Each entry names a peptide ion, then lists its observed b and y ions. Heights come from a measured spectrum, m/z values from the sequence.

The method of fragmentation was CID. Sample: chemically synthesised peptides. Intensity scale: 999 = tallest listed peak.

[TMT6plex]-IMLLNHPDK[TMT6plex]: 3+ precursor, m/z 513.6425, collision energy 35
294.681	390	y3^2
343.254	10	b1
363.211	70	y4^2
376.276	210	y1
420.232	20	y5^2
474.295	30	b2
476.286	420	b6^2
491.303	140	y2
582.326	30	b8^2
587.379	110	b3
588.355	999	y3
598.837	20	y8^2
700.463	100	b4
725.414	10	y4
814.506	460	b5
951.565	60	b6
952.541	30	y6

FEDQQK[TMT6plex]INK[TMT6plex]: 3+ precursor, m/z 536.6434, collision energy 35
245.663	20	y2^2
277.118	120	b2
376.276	410	y1
392.145	90	b3
480.834	470	y4^2
490.319	999	y2
503.264	799	b6^2
520.204	380	b4
544.863	300	y5^2
559.806	280	b7^2
603.403	460	y3
608.893	150	y6^2
616.827	150	b8^2
648.262	100	b5
666.406	490	y7^2
730.927	50	y8^2
960.661	10	y4

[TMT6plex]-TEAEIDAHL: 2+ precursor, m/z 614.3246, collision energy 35
269.161	160	y2
331.218	10	b1
340.198	220	y3
449.219	10	y8^2
455.225	40	y4
460.260	50	b2
531.298	30	b3
548.777	999	b8^2
568.309	60	y5
660.340	210	b4
768.389	20	y7
773.424	90	b5
888.451	769	b6
897.431	20	y8
959.488	939	b7

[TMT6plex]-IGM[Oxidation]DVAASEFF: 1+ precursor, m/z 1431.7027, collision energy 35
529.229	10	y4
547.311	30	b3
600.266	20	y5
662.338	310	b4
671.304	20	y6
761.406	220	b5
770.372	20	y7
832.444	310	b6
885.399	30	y8
903.481	450	b7
990.513	240	b8
1089.456	60	y10
1119.555	729	b9
1266.624	999	b10